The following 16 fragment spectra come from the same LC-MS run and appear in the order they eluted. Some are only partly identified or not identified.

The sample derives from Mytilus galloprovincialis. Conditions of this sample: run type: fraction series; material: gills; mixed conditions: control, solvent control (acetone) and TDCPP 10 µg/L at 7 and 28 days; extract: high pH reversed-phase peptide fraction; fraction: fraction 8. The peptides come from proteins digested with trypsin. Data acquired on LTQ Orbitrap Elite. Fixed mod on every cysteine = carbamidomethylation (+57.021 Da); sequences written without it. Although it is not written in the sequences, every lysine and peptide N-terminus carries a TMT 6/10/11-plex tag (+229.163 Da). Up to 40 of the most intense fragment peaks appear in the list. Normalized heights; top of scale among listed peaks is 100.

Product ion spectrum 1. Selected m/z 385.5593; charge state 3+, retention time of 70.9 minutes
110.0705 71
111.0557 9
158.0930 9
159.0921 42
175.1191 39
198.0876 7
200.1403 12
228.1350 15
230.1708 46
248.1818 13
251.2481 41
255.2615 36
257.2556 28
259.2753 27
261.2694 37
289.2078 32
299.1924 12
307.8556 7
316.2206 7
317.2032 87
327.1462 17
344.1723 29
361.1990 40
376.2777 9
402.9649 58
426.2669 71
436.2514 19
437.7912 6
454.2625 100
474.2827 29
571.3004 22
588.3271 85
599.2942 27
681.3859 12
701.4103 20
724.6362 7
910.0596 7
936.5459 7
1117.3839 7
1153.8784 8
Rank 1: SHLLHYR 0.70
Observed mass: 1153.656 Da
Assigned peaks: 454.2625 is b2; 317.2032 is b1; 588.3271 is y4; 110.0705 is imm. H; 426.2669 is a2; 230.1708 is cleaved tag; 175.1191 is y1; 289.2078 is a1; 571.3004 is y4-NH3; 701.4103 is y5; 436.2514 is b2-H2O; 158.0930 is y1-NH3

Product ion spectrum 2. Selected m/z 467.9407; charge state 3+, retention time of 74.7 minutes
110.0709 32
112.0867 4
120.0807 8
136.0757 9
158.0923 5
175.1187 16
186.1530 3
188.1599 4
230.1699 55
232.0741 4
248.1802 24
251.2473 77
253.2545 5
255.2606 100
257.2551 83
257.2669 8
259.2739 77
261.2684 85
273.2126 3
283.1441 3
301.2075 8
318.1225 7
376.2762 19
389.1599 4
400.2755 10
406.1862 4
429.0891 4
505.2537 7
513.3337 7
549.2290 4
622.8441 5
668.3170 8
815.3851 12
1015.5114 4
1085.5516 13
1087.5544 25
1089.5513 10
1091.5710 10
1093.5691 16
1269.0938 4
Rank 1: KFYVACR 0.90
Cleavages seen: 5 of 6 | Taxon: Mytilus galloprovincialis | Observed mass: 1400.800 Da
Assigned peaks: 230.1699 is cleaved tag; 175.1187 is y1; 815.3851 is y6; 136.0757 is imm. Y; 120.0807 is imm. F; 668.3170 is y5; 505.2537 is y4; 318.1225 is y2-NH3; 158.0923 is y1-NH3; 112.0867 is imm. R-NH3; 389.1599 is y3-NH3; 406.1862 is y3

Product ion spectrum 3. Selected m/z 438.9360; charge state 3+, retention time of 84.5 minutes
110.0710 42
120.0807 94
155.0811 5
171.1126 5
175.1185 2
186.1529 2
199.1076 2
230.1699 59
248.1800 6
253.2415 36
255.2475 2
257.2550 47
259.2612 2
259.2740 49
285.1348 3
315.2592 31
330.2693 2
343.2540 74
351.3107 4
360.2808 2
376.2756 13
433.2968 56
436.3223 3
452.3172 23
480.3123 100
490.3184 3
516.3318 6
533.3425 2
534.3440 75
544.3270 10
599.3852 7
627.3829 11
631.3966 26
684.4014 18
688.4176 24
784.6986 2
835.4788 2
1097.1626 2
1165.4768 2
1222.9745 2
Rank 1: IHFGPTGK 0.99
Cleavages seen: 7 of 7 | Observed mass: 1313.786 Da
Assigned peaks: 480.3123 is b2; 120.0807 is imm. F; 534.3440 is y3; 343.2540 is b1; 230.1699 is cleaved tag; 433.2968 is y2; 110.0710 is imm. H; 315.2592 is a1; 631.3966 is y4; 688.4176 is y5; 452.3172 is a2; 684.4014 is b4; 376.2756 is y1; 627.3829 is b3; 599.3852 is a3; 516.3318 is y3-H2O; 171.1126 is int. PT-CO; 155.0811 is int. GP; 285.1348 is int. HF; 835.4788 is y6; 199.1076 is int. PT

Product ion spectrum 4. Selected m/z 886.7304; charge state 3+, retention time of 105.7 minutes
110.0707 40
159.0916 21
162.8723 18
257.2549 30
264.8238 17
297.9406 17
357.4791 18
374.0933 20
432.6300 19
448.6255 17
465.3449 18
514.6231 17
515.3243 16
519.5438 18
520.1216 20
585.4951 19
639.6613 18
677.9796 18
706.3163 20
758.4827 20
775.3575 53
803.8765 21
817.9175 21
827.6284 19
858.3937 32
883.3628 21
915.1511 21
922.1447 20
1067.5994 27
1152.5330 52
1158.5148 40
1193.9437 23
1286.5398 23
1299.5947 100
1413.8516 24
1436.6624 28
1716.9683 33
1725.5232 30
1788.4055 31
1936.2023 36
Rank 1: ACANEM[Oxidation]WNHFNSVNNSFNTR 0.60
Observed mass: 2657.169 Da
Assigned peaks: 1299.5947 is y11; 775.3575 is b5; 1152.5330 is y10; 110.0707 is imm. H; 1158.5148 is b8-CH4SO; 858.3937 is b6-CH4SO; 1436.6624 is y12; 159.0916 is imm. W

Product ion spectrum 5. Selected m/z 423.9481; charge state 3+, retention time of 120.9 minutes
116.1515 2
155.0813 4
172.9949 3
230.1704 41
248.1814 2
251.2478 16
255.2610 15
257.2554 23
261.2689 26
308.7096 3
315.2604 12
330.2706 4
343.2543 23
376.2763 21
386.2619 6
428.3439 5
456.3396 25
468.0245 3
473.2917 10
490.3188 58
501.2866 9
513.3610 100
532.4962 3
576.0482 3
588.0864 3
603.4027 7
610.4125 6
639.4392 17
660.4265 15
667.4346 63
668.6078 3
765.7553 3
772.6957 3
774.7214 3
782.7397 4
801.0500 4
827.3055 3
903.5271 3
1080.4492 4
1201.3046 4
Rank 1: LLGPGLNK 0.99
Cleavages seen: 7 of 7 | Taxon: Mytilus galloprovincialis | Observed mass: 1268.822 Da
Assigned peaks: 513.3610 is b3; 667.4346 is b5; 490.3188 is y2; 230.1704 is cleaved tag; 456.3396 is b2; 343.2543 is b1; 376.2763 is y1; 639.4392 is a5; 660.4265 is y4; 315.2604 is a1; 473.2917 is y2-NH3; 603.4027 is y3; 610.4125 is b4; 428.3439 is a2; 155.0813 is int. GP

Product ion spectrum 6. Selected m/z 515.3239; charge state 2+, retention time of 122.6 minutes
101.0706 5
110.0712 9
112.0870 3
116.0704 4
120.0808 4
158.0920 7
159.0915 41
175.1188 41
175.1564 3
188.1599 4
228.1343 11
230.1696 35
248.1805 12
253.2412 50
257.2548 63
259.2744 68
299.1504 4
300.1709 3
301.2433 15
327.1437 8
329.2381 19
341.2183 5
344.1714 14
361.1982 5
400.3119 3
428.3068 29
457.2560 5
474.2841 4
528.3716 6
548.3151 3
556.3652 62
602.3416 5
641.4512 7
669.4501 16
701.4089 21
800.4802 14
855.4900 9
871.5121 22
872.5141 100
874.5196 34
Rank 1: VIGGIWR 0.50
Observed mass: 1028.633 Da
Assigned peaks: 556.3652 is b4; 175.1188 is y1; 159.0915 is imm. W; 230.1696 is cleaved tag; 701.4089 is y6; 329.2381 is b1; 669.4501 is b5; 301.2433 is a1; 344.1714 is y2-NH3; 228.1343 is int. IGG; 641.4512 is a5; 158.0920 is y1-NH3; 528.3716 is a4; 341.2183 is int. IGGI; 361.1982 is y2; 457.2560 is y3-NH3; 474.2841 is y3; 112.0870 is imm. R-NH3

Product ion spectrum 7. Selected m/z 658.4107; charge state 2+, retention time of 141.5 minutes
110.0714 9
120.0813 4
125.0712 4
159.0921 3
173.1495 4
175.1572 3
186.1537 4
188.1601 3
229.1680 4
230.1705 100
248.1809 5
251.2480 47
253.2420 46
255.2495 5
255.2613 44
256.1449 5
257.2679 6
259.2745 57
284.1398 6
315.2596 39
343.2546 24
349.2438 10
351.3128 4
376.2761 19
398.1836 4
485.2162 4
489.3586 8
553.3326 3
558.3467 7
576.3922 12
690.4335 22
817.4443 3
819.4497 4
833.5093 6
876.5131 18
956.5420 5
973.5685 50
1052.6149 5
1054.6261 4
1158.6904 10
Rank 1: IPWNSLK 0.95
Cleavages seen: 6 of 6 | Taxon: Mytilus galloprovincialis | Observed mass: 1314.807 Da
Assigned peaks: 230.1705 is cleaved tag; 973.5685 is y6; 315.2596 is a1; 343.2546 is b1; 690.4335 is y4; 376.2761 is y1; 876.5131 is y5; 576.3922 is y3; 489.3586 is y2; 956.5420 is y6-NH3; 485.2162 is int. PWNS; 398.1836 is int. PWN; 159.0921 is imm. W

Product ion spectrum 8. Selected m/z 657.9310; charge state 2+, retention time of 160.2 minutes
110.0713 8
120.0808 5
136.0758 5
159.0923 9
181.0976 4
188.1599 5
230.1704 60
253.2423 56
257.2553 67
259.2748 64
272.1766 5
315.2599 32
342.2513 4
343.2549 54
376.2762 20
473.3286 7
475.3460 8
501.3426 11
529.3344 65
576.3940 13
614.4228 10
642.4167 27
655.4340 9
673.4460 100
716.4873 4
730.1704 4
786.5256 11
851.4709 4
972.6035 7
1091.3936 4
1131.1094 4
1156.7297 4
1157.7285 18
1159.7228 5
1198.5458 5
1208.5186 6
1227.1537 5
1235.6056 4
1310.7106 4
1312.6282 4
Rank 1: LWIPTVK 0.95
Cleavages seen: 6 of 6 | Observed mass: 1313.847 Da
Assigned peaks: 673.4460 is y4; 529.3344 is b2; 230.1704 is cleaved tag; 343.2549 is b1; 315.2599 is a1; 642.4167 is b3; 376.2762 is y1; 576.3940 is y3; 786.5256 is y5; 501.3426 is a2; 614.4228 is a3; 655.4340 is y4-H2O; 159.0923 is imm. W; 475.3460 is y2; 972.6035 is y6

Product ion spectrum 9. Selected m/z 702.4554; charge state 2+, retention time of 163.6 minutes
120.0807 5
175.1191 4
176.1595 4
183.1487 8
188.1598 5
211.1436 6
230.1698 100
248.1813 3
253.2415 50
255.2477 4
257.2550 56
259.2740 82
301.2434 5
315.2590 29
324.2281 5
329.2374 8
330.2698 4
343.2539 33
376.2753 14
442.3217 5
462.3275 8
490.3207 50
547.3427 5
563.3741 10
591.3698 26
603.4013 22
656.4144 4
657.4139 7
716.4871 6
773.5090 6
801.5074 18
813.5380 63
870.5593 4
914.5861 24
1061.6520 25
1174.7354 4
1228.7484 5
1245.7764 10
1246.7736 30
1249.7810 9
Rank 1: IFTPLLNK 0.99
Cleavages seen: 7 of 7 | Taxon: Mytilus galloprovincialis | Observed mass: 1402.896 Da
Assigned peaks: 230.1698 is cleaved tag; 813.5380 is y5; 490.3207 is b2; 343.2539 is b1; 315.2590 is a1; 591.3698 is b3; 1061.6520 is y7; 914.5861 is b6; 603.4013 is y3; 801.5074 is b5; 376.2753 is y1; 563.3741 is a3; 462.3275 is a2; 183.1487 is int. PL-CO; 773.5090 is a5; 716.4871 is y4; 211.1436 is int. PL; 324.2281 is int. PLL; 120.0807 is imm. F

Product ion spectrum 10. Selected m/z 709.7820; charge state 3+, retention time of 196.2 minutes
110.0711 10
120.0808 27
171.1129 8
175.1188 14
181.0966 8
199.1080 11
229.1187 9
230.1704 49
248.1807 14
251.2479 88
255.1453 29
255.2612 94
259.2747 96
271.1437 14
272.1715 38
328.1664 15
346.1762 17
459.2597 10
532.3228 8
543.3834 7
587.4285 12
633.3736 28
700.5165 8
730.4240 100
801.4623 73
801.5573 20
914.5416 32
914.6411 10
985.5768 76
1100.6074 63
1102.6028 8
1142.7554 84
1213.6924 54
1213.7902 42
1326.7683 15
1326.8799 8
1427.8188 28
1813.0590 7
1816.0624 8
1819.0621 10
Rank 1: KLTILDALAPTFIPR 0.99
Cleavages seen: 13 of 14 | Taxon: Mytilus galloprovincialis | Observed mass: 2126.324 Da
Assigned peaks: 730.4240 is y6; 1142.7554 is b6; 985.5768 is y9; 801.4623 is y7; 1100.6074 is y10; 1213.6924 is y11; 230.1704 is cleaved tag; 1213.7902 is b7; 272.1715 is y2; 914.5416 is y8; 255.1453 is y2-NH3; 633.3736 is y5; 1427.8188 is y13; 120.0808 is imm. F; 801.5573 is b3; 346.1762 is int. PTF; 328.1664 is int. PTF-H2O; 1326.7683 is y12; 175.1188 is y1; 587.4285 is b1; 199.1080 is int. PT; 914.6411 is b4; 459.2597 is int. PTFI; 229.1187 is int. LD; 1326.8799 is b8; 171.1129 is int. PT-CO; 532.3228 is y4; 181.0966 is int. PT-H2O; 700.5165 is b2

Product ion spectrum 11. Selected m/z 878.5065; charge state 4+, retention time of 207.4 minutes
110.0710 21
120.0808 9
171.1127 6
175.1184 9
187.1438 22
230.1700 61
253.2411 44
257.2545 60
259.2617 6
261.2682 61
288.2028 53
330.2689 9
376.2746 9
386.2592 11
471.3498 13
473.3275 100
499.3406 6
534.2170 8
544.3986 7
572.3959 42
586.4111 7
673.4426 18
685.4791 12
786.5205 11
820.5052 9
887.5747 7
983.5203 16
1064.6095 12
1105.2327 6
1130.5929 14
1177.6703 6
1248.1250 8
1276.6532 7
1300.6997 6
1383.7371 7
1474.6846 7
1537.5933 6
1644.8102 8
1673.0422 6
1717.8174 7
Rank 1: KESFNLTNLGDLKWDELFSIPK 0.90
Cleavages seen: 7 of 21 | Taxon: Mytilus galloprovincialis | Observed mass: 3509.997 Da
Assigned peaks: 473.3275 is y2; 230.1700 is cleaved tag; 673.4426 is y4; 1064.6095 is b5; 820.5052 is y5; 120.0808 is imm. F; 376.2746 is y1; 586.4111 is y3; 1177.6703 is y8

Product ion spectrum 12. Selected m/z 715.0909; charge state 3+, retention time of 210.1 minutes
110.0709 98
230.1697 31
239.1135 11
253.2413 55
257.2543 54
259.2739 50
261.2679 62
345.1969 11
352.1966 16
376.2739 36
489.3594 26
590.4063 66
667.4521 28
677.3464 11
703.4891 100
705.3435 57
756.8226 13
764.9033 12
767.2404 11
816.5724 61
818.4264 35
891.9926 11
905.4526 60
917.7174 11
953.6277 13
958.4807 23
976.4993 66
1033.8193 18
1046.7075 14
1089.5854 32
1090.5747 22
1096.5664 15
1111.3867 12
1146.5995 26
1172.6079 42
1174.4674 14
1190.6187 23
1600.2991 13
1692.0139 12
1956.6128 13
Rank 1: DISCLSALTHLLTLK 0.99
Cleavages seen: 12 of 14 | Observed mass: 2142.251 Da
Assigned peaks: 703.4891 is y4; 110.0709 is imm. H; 590.4063 is y3; 976.4993 is b7; 816.5724 is y5; 905.4526 is b6; 705.3435 is b4; 1172.6079 is b9-H2O; 376.2739 is y1; 818.4264 is b5; 1089.5854 is b8; 230.1697 is cleaved tag; 489.3594 is y2; 1190.6187 is b9; 958.4807 is b7-H2O; 352.1966 is int. LTH; 953.6277 is y6; 239.1135 is int. TH; 345.1969 is b1; 677.3464 is a4

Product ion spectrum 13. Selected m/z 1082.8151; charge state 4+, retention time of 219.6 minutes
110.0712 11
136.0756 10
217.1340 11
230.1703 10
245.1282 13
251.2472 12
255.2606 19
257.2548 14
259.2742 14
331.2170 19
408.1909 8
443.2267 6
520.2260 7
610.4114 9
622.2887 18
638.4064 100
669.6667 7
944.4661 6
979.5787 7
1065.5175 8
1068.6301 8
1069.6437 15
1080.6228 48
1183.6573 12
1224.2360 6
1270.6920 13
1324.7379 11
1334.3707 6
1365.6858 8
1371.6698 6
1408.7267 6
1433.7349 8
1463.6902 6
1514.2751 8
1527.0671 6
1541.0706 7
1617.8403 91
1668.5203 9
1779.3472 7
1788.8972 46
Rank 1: TPPLPPFTPFYVDLTYIPNHGNPSYSDIEFFKR 0.90
Cleavages seen: 12 of 32 | Taxon: Mytilus galloprovincialis | Observed mass: 4327.231 Da
Assigned peaks: 638.4064 is b4; 1617.8403 is y11; 1080.6228 is b8; 1788.8972 is y13; 331.2170 is b1; 245.1282 is int. PF; 1270.6920 is y8; 1183.6573 is y7; 217.1340 is int. PF-CO; 110.0712 is imm. H; 1324.7379 is b10; 136.0756 is imm. Y; 230.1703 is cleaved tag; 610.4114 is a4; 408.1909 is int. PFY; 1433.7349 is y9; 1068.6301 is y6; 520.2260 is int. PNHGN; 979.5787 is b7; 443.2267 is int. PPFT; 1371.6698 is y21++

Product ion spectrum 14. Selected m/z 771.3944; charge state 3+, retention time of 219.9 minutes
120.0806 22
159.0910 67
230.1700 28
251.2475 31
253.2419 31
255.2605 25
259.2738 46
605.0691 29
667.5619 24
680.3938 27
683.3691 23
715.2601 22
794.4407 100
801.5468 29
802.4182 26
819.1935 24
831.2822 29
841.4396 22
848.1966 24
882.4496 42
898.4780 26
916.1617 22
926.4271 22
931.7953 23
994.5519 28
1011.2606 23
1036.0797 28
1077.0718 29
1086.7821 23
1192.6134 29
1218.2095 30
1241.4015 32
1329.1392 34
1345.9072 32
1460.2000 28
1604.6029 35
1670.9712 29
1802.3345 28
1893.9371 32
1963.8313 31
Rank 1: FFVGNLSWNTDNDVLWR 0.90
Cleavages seen: 4 of 16 | Taxon: Mytilus galloprovincialis | Observed mass: 2311.161 Da
Assigned peaks: 794.4407 is b5; 159.0910 is imm. W; 230.1700 is cleaved tag; 994.5519 is b7; 680.3938 is b4; 802.4182 is y6; 120.0806 is imm. F

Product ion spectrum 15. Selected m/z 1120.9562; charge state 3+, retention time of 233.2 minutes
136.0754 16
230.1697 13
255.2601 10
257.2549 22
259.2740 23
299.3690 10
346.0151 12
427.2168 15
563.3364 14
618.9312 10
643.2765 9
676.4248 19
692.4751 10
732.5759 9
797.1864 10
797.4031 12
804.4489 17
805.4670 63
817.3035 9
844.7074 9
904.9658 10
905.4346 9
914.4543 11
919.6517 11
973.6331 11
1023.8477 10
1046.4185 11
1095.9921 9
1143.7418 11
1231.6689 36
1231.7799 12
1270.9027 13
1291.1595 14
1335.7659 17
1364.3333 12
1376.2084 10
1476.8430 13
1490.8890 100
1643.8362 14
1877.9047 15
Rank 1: VFSIEPTIDYFTIDPYSGLITINKR 0.90
Cleavages seen: 7 of 24 | Taxon: Mytilus galloprovincialis | Observed mass: 3359.847 Da
Assigned peaks: 1490.8890 is y11; 805.4670 is b5; 1231.6689 is b9; 676.4248 is b4; 136.0754 is imm. Y; 427.2168 is int. SIEP; 563.3364 is b3; 230.1697 is cleaved tag; 1143.7418 is y8; 973.6331 is y6

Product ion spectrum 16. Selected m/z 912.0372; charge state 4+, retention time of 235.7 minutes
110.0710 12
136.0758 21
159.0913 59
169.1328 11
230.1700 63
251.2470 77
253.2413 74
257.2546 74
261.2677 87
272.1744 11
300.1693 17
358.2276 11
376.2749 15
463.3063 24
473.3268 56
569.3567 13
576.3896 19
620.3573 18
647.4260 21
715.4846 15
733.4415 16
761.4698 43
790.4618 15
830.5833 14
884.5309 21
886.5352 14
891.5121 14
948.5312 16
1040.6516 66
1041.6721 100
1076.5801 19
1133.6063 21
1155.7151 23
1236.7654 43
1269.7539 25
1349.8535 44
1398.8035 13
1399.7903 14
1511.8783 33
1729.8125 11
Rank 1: QKPIDPVIWLADWLLENNPNKPK 0.99
Cleavages seen: 14 of 22 | Taxon: Mytilus galloprovincialis | Observed mass: 3644.120 Da
Assigned peaks: 1041.6721 is y5; 1040.6516 is b5; 230.1700 is cleaved tag; 159.0913 is imm. W; 473.3268 is y2; 1349.8535 is b8; 1236.7654 is b7; 1511.8783 is y9; 1269.7539 is y7; 1155.7151 is y6; 300.1693 is int. IW; 376.2749 is y1; 715.4846 is b2; 830.5833 is y3; 569.3567 is b6++; 1398.8035 is y8; 358.2276 is b1; 272.1744 is int. IW-CO